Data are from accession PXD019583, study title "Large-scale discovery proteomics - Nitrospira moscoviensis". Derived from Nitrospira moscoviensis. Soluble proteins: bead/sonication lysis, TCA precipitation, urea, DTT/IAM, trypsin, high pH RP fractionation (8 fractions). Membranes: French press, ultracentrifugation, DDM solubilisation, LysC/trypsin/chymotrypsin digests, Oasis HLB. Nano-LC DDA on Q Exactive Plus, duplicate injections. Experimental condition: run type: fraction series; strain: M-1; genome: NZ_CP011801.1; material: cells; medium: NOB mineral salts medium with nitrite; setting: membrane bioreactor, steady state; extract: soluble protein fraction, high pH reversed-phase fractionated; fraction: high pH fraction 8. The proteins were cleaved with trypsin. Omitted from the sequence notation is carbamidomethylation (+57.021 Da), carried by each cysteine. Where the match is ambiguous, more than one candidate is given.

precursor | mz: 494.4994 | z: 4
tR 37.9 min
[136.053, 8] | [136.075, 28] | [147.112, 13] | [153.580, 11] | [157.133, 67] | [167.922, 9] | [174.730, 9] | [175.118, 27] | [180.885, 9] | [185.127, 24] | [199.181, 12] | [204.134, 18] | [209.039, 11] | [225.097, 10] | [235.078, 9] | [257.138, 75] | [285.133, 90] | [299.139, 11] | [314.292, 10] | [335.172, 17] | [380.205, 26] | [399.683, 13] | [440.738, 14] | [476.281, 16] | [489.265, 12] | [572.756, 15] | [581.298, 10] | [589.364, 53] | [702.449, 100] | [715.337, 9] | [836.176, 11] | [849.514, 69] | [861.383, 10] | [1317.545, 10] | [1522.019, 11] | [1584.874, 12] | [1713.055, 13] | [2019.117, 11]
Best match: ALLANNKDHLSHYYMGK (90%)
Mods: none | Chemical formula: C88H135N25O25S | Calculated monoisotopic mass: 1973.9782 Da | Precursor error: -4.9 ppm | Bond coverage: 6 of 16 | Protein: Peptidase M48 domain-containing protein (NITMOv2_1069, A0A0K2G986) | Protein positions: 326-342 | Measured neutral mass: 1973.968 Da | Order taken from the database: A1-L2, L3-H9, L10-S11, H12-Y14
Ions assigned:
[136.053, 8] = unknown | [136.075, 28] = Imm-Y | [147.112, 13] = y1 | [153.580, 11] = unknown | [157.133, 67] = a2 | [167.922, 9] = unknown | [174.730, 9] = unknown | [175.118, 27] = unknown | [180.885, 9] = unknown | [185.127, 24] = b2 | [199.181, 12] = unknown | [204.134, 18] = y2 | [209.039, 11] = unknown | [225.097, 10] = unknown | [235.078, 9] = unknown | [257.138, 75] = unknown | [285.133, 90] = unknown | [299.139, 11] = unknown | [314.292, 10] = unknown | [335.172, 17] = y3 | [380.205, 26] = unknown | [399.683, 13] = y6(2+) | [440.738, 14] = unknown | [476.281, 16] = unknown | [489.265, 12] = b9(2+) | [572.756, 15] = unknown | [581.298, 10] = unknown | [589.364, 53] = unknown | [702.449, 100] = unknown | [715.337, 9] = unknown | [836.176, 11] = unknown | [849.514, 69] = unknown | [861.383, 10] = unknown | [1317.545, 10] = unknown | [1522.019, 11] = unknown | [1584.874, 12] = unknown | [1713.055, 13] = unknown | [2019.117, 11] = unknown
Likely also present: HFILLTSR, 2+, precursor 493.79. Ions: y1 175.12, b2 285.13, y4 476.28, y5 589.36, y6 702.45, y7 849.51